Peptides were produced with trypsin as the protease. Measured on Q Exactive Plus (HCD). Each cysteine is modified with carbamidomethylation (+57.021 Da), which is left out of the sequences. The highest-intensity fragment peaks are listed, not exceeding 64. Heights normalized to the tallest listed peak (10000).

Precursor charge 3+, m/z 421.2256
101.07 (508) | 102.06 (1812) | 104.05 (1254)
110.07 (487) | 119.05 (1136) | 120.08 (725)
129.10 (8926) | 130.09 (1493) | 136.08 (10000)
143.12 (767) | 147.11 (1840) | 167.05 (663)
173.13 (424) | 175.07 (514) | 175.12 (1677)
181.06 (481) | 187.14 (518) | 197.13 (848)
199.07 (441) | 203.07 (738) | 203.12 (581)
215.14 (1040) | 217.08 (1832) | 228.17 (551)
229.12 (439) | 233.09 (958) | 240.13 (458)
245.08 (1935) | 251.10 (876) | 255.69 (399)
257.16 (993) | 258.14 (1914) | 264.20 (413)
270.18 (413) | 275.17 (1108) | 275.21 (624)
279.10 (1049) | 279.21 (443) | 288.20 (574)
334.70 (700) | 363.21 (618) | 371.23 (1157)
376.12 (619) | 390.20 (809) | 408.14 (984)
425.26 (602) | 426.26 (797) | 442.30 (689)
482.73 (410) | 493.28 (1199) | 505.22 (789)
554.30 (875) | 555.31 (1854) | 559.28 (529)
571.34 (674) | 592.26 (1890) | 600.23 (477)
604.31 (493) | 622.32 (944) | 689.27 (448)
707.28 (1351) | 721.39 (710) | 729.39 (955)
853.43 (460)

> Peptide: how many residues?
Residues: 11.

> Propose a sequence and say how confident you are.
1. VKITLDSDDQK (0.99)

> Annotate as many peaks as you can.
101.07 [Q immonium], 129.10 [y1-18], 130.09 [y1-17], 147.11 [y1], 228.17 [b2], 257.16 [y2-18], 258.14 [y2-17], 275.17 [y2], 390.20 [y3], 442.30 [b4], 505.22 [y4], 592.26 [y5], 689.27 [y6-18], 707.28 [y6]
Likely co-fragmented peptide: YDEMVESMKK (3+), giving 275.21 [y2], 279.10 [b2], 408.14 [b3], 493.28 [y4], 622.32 [y5], 721.39 [y6]